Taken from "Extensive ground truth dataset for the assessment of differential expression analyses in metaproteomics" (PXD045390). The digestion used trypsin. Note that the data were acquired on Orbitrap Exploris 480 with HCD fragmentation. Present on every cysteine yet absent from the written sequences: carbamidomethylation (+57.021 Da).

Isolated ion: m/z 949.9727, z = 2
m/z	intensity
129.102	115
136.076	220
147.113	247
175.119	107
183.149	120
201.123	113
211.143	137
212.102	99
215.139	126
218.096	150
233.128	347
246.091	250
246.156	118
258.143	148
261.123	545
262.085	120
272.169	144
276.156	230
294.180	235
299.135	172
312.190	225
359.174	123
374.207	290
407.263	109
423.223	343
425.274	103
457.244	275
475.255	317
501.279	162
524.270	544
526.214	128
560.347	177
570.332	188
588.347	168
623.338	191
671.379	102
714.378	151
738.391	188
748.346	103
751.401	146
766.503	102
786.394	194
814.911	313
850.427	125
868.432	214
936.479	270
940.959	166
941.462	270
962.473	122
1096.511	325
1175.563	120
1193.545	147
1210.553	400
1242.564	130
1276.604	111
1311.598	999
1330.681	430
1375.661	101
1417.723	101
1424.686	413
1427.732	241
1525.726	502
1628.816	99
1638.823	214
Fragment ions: y1 +K = 147.113; y2 +E = 276.156; y3 +F = 423.223; y4 +T = 524.270; y5 +V = 623.338; y6 +Q = 751.401; y8 +GQ = 936.479; y9 +C = 1096.511; y10 +N = 1210.553; y11 +T = 1311.598; y12 +I = 1424.686; y13 +T = 1525.726; y14 +L = 1638.823; y15 2+ +P = 868.432; b2 +YP = 261.123; b3 +L = 374.207; b4 +T = 475.255; b5 +I = 588.347; b11 = 1276.604; b12 +V = 1375.661; y1-H2O = 129.102; y2-H2O = 258.143; b4-H2O = 457.244; b5-H2O = 570.332; b6-H2O = 671.379; b7-NH3 = 786.394; a2 = 233.128; a5 = 560.347; parent-H2O 2+ = 940.959; parent-NH3 2+ = 941.462; PL-CO internal = 183.149; VT internal = 201.123; PL internal = 211.143; LT internal = 215.139; PLT-H2O internal = 294.180; PLT internal = 312.190; PLTI internal = 425.274; imm Y = 136.076
Best hit: YPLTITNCGQQVTFEK
Confidence: very high
Mods: only the fixed ones
Monoisotopic mass: 1897.9244 Da
Error: +3.4 ppm
Bonds covered: 14 of 15
Measured neutral mass: 1897.931 Da
Order taken from the database: G9-Q10